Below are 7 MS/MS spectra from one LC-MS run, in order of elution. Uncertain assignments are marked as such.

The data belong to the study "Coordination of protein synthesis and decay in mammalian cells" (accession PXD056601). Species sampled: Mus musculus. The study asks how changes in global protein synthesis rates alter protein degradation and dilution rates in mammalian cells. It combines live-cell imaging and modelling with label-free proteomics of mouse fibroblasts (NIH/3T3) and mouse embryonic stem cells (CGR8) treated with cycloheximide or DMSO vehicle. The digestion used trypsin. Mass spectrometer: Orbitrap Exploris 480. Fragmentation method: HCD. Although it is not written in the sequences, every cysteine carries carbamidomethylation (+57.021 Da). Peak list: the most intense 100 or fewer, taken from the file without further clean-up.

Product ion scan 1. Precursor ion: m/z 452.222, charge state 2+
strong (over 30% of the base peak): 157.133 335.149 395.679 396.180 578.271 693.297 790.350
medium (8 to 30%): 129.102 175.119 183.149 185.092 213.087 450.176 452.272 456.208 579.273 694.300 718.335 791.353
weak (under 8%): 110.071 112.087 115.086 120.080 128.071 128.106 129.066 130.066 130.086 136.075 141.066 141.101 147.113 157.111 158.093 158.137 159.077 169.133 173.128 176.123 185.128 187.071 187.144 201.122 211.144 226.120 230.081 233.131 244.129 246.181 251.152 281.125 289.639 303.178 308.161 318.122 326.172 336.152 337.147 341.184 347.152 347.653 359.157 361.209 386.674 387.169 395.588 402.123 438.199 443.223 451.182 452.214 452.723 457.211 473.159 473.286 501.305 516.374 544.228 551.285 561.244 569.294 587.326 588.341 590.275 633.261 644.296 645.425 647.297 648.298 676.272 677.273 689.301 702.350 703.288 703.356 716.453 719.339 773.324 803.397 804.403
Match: LPDKDCR [0.99]
Molecular formula: C36H62N12O13S | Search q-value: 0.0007 | From protein: Cofilin-1 (Cfl1, P18760) | Location: 75-81 | Species: Mus musculus
Identified fragments: imm R-NH3 = 112.09, y1-NH3 = 158.09, y1 = 175.12, y1 13C = 176.12, a2 = 183.15, int PD-CO = 185.09, b2 = 211.14, int PD = 213.09, int DK = 244.13, y4-NH3++ = 281.13, y4++ = 289.64, b3-H2O = 308.16, y2-NH3 = 318.12, b3 = 326.17, y2 = 335.15, y2 13C = 336.15, int PDK = 341.18, y5++ = 347.15, y5++ 13C = 347.65, int DKD = 359.16, y6-H2O++ = 386.67, y6-NH3++ = 387.17, y6++ = 395.68, y6++ 13C = 396.18, y3 = 450.18, y3 13C = 451.18, int PDKD = 456.21, int PDKD 13C = 457.21, b5-H2O = 551.29, y4-NH3 = 561.24, b5 = 569.29, y4 = 578.27, y4 13C = 579.27, y5-NH3 = 676.27, y5-NH3 13C = 677.27, y5 = 693.30, y5 13C = 694.30, y6-NH3 = 773.32, y6 = 790.35, y6 13C = 791.35

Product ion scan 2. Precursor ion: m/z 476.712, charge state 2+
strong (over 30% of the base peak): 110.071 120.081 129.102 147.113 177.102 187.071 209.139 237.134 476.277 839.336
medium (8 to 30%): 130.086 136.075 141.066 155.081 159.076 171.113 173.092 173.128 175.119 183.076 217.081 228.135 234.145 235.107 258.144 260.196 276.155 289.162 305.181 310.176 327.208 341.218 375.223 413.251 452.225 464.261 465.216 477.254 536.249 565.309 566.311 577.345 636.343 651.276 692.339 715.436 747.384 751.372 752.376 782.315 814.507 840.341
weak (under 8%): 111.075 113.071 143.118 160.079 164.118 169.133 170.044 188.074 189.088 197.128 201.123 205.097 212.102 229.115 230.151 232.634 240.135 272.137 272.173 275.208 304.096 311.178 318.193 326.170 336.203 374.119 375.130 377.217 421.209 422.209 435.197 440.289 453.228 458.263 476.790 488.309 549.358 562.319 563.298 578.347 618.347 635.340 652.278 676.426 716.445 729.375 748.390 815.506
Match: IGMDACASK [0.99]
Molecular formula: C37H65N11O14S2 | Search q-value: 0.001 | From protein: AHNAK nucleoprotein (Ahnak, E9Q616) | Location: 401-409 | Species: Mus musculus
Identified fragments: y1-H2O = 129.10, y1-NH3 = 130.09, a2 = 143.12, y1 = 147.11, b2 = 171.11, y2 = 234.15, int GMD = 304.10, y3 = 305.18, int GMDA = 375.13, y4 = 465.22, y5 = 536.25, y6 = 651.28, y6 13C = 652.28, y7 = 782.32, y8 = 839.34, y8 13C = 840.34

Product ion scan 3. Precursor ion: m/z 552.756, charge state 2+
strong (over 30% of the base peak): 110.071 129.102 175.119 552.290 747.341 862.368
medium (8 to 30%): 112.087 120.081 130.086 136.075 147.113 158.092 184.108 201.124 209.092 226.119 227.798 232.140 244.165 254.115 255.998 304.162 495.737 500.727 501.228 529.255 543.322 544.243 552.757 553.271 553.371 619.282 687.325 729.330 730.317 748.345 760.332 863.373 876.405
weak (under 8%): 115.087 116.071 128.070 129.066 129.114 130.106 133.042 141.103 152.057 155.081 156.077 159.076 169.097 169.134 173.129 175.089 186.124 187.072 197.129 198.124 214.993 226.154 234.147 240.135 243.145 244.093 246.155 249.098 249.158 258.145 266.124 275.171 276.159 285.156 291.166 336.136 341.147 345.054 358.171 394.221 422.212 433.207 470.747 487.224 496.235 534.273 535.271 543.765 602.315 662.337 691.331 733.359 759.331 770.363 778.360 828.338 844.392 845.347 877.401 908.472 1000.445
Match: NKDQWEER [0.99]
Molecular formula: C46H69N15O17 | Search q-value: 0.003 | From protein: Moesin (Msn, P26041) | Location: 164-171 | Species: Mus musculus
Identified fragments: imm R-NH3 = 112.09, imm R = 129.11, y1-NH3 = 158.09, y1 = 175.12, b2-NH3 = 226.12, b2 = 243.15, y2 = 304.16, b3-NH3 = 341.15, b3 = 358.17, y3 = 433.21, y7-NH3++ = 487.22, y7++ = 495.74, y7++ 13C = 496.24, parent-NH3++ = 544.24, parent++ = 552.76, y4 = 619.28, y5-H2O = 729.33, y5-NH3 = 730.32, y5 = 747.34, y5 13C = 748.35, y6-NH3 = 845.35, y6 = 862.37, y6 13C = 863.37

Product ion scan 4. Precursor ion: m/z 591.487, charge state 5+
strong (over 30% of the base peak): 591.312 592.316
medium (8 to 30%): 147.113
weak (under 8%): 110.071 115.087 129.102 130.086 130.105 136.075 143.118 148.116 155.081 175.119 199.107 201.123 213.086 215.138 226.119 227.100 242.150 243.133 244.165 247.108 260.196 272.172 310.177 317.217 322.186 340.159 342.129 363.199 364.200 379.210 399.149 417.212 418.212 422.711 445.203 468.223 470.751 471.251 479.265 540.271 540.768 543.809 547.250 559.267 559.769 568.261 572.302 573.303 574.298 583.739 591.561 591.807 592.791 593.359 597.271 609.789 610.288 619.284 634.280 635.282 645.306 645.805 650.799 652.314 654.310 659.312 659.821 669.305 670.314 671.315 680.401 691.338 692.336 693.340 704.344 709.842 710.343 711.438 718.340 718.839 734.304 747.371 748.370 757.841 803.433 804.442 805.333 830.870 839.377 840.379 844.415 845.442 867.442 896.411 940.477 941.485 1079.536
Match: VPGNFHVSTHSATAQPQ(+0.98)NPDMTHTIHK [0.15]; VPGNFHVSTHSATAQPQN(+0.98)PDMTHTIHK [0.15]; VPGNFHVSTHSATAQ(+0.98)PQNPDMTHTIHK [0.05]
Too few site-determining ions to place the modification firmly.
Identified fragments (first sequence): imm H = 110.07, y1-H2O = 129.10, y1-NH3 = 130.09, y1-H2O 13C = 130.11, y1 = 147.11, y1 13C = 148.12, y9++ = 540.27, y9++ 13C = 540.77, b6 = 652.31, b13-H2O++ = 659.31, b13-NH3++ = 659.82, y12++ = 710.34, y7 = 867.44, y9 = 1079.54

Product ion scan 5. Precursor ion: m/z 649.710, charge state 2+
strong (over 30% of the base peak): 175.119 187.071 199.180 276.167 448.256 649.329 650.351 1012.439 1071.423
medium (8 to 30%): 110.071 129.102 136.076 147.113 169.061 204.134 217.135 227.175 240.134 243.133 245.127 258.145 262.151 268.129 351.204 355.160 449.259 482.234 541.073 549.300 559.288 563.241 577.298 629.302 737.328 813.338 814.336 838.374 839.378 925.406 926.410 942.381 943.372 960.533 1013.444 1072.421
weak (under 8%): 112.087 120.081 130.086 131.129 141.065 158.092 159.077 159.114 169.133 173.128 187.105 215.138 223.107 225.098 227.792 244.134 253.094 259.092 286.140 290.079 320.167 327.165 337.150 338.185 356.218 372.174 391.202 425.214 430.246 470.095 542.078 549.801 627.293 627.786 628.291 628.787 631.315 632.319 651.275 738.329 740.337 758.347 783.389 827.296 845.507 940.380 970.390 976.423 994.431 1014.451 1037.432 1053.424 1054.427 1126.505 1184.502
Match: ADDADEFGYSR, carrying an iron(III) ion in place of three protons (+52.911 Da) at an undetermined site [0.90]
From protein: Staphylococcal nuclease domain-containing protein 1 (Snd1, Q78PY7) | Location: 900-910 | Species: Mus musculus
Identified fragments: imm R-NH3 = 112.09, imm F = 120.08, imm Y = 136.08, y1-NH3 = 158.09, a2 = 159.08, b2-H2O = 169.06, y1 = 175.12, b2 = 187.07, y2-NH3 = 245.13, y2 = 262.15, y3 = 425.21, y4 = 482.23, b5 = 541.07, b5 13C = 542.08, y5 = 629.30, y6-H2O = 740.34, y6 = 758.35

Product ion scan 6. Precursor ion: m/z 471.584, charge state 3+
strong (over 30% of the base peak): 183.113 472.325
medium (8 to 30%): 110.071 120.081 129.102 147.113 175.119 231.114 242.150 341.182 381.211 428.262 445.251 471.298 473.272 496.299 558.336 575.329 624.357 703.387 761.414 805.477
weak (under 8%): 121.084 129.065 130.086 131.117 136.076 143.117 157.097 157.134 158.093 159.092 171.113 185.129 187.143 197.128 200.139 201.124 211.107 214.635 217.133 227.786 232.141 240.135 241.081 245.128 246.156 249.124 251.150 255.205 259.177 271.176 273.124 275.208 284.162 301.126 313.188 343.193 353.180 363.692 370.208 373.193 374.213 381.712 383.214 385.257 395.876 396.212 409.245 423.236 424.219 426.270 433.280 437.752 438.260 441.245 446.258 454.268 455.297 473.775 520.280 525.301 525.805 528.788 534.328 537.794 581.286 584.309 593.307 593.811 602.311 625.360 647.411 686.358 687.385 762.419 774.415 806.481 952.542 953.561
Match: unidentified

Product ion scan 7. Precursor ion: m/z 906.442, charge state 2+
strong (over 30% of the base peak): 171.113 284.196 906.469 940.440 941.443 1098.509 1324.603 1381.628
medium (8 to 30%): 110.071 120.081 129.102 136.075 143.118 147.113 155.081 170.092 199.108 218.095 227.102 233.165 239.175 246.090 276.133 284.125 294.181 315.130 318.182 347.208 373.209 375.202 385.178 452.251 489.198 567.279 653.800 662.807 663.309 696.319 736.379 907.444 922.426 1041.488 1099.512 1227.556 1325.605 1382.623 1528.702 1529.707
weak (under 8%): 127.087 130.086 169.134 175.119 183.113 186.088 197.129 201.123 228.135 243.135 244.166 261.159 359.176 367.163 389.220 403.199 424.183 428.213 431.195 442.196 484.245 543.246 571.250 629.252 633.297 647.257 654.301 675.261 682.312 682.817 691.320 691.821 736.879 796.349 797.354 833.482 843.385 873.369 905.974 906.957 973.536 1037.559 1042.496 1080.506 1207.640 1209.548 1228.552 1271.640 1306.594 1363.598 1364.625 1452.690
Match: AVIFGPEGTPFEDGTFK [0.99]
Molecular formula: C85H122N18O26 | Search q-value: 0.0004
Identified fragments: imm F = 120.08, int GP-CO = 127.09, y1-H2O = 129.10, y1-NH3 = 130.09, a2 = 143.12, y1 = 147.11, int GP = 155.08, b2 = 171.11, int TP = 199.11, int PE = 227.10, int IF-CO = 233.17, int IF = 261.16, int GPE = 284.13, b3 = 284.20, y2 = 294.18, int IFG = 318.18, int GTPF = 403.20, int FGPE = 431.20, y4 = 452.25, int PFED = 489.20, y5 = 567.28, y12-H2O++ = 653.80, y12-H2O++ 13C = 654.30, y12++ = 662.81, y12++ 13C = 663.31, y13-H2O++ = 682.31, y13-H2O++ 13C = 682.82, y13++ = 691.32, y13++ 13C = 691.82, y6 = 696.32, y7 = 843.39, y8-H2O = 922.43, y8 = 940.44, y8 13C = 941.44, y9 = 1041.49, y9 13C = 1042.50, y10-H2O = 1080.51, y10 = 1098.51, y10 13C = 1099.51, y11-H2O = 1209.55, y11 = 1227.56, y11 13C = 1228.55, y12-H2O = 1306.59, y12 = 1324.60, y12 13C = 1325.61, y13 = 1381.63, y13 13C = 1382.62, y14 = 1528.70, y14 13C = 1529.71